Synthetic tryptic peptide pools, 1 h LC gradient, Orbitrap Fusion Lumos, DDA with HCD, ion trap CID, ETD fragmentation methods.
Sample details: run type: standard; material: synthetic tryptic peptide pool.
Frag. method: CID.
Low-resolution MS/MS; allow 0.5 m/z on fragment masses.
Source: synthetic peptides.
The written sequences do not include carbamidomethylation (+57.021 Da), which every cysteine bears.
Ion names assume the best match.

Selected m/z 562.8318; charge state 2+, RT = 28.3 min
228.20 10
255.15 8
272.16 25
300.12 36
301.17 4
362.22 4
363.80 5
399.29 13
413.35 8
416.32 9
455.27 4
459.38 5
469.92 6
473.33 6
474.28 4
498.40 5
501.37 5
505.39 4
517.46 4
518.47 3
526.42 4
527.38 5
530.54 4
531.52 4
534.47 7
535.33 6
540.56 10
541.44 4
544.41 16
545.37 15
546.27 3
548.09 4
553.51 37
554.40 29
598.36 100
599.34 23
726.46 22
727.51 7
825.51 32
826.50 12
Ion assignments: [(228.20, "y2-H2O"), (272.16, "a2"), (300.12, "b2"), (363.80, "y7(2+)"), (399.29, "b3"), (413.35, "y8(2+)"), (469.92, "y9(2+)"), (501.37, "y5"), (527.38, "b4"), (553.51, "precursor-H2O(2+)"), (598.36, "y6"), (599.34, "y6 M+1"), (726.46, "y7"), (727.51, "y7 M+1"), (825.51, "y8"), (826.50, "y8 M+1")]
Proposed peptides:
* WIVKPPASAR: very high
Modified residues: none | Monoisotopic mass: 1123.6502 Da | Mass error: -1.0 ppm | Precursor neutral mass: 1123.649 Da